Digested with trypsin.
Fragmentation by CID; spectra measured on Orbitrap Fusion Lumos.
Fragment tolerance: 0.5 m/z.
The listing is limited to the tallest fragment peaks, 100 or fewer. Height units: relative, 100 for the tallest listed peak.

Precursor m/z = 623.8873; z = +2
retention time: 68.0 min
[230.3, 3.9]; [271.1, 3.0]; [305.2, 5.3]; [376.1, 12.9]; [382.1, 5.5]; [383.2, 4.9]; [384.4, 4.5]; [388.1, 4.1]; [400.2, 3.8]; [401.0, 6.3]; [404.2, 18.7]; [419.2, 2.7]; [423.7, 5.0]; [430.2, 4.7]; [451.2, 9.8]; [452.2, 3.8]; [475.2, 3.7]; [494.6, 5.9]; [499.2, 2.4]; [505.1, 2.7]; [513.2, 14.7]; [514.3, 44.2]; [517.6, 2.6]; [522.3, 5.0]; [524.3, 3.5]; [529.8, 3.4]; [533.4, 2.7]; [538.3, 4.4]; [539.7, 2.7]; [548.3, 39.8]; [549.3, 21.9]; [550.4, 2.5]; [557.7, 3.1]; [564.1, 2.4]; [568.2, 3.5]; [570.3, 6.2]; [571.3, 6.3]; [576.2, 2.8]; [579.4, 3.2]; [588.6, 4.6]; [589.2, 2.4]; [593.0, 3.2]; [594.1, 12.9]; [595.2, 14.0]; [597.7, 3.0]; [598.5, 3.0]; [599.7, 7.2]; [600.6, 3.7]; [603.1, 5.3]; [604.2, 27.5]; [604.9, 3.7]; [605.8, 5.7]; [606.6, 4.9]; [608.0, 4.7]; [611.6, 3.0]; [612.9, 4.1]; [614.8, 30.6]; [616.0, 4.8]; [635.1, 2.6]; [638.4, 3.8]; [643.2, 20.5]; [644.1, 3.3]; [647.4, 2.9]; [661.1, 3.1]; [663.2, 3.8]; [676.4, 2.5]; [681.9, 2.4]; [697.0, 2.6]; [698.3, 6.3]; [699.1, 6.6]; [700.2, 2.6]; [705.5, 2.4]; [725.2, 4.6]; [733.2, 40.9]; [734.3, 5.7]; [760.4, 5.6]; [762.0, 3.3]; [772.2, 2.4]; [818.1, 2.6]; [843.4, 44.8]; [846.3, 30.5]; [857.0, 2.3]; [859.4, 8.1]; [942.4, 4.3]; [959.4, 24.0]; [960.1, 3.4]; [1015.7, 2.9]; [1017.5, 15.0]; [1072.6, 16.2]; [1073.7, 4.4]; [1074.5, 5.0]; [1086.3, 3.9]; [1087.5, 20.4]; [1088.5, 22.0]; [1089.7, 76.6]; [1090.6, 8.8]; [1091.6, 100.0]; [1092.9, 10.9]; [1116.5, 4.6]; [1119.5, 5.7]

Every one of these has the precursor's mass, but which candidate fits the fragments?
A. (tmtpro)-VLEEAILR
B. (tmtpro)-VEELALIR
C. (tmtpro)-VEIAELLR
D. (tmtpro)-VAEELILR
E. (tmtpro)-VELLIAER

(tmtpro)-VAEELILR (D). The counts of b and y ions that match are 7 for A, 7 for B, 7 for C, 12 for D and 4 for E.

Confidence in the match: almost certain, 99%
Peak annotations:
- y_7, 843.4
- y_4, 514.3
- b_4, 733.2
- prec-H2O^2+, 614.8
- b_5, 846.3
- b_3, 604.2
- b_6, 959.4
- y_5, 643.2
- b_1, 404.2
- b_7, 1072.6
- a_1, 376.1
- b_4 isotope, 734.3
- b_7 isotope, 1073.7
- b_2, 475.2
- y_5 isotope, 644.1
- a_3, 576.2
- y_6, 772.2